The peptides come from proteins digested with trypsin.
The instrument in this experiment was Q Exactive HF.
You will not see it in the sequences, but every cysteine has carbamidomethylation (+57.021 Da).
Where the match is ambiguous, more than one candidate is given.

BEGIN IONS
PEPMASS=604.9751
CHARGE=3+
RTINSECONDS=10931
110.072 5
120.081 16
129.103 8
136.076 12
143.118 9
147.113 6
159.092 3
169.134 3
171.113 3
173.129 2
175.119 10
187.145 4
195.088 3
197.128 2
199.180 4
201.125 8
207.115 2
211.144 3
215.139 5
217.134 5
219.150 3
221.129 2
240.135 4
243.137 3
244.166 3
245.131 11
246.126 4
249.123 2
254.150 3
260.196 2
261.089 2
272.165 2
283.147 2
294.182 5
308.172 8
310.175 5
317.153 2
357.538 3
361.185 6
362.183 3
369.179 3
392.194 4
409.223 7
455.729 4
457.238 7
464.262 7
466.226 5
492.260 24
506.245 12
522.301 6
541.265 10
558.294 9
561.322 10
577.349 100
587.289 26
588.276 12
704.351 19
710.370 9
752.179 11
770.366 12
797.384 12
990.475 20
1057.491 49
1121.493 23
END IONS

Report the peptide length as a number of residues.
It contains 16 residues.

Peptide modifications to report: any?
Yes, it carries oxidation on M11.

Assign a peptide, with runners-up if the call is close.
{"GLTIGHLMGVM[+15.9949]ETFYK": 0.95}

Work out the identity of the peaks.
y9 1121.493; y8 990.475; imm F 120.081; imm Y 136.076; y6-CH4SO 770.366; y4-NH3 541.265; b6-H2O 561.322; y4 558.294; a2 143.118; y1-H2O 129.103; IGH internal 308.172; y3 457.238; y1 147.113; imm H 110.072; y2 310.175; b3-H2O 254.150; a3 244.166; b2 171.113; b3 272.165

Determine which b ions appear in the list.
b2 and b3.

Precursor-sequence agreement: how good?
By calculation the m/z is 604.9723, which means an error of +4.7 ppm.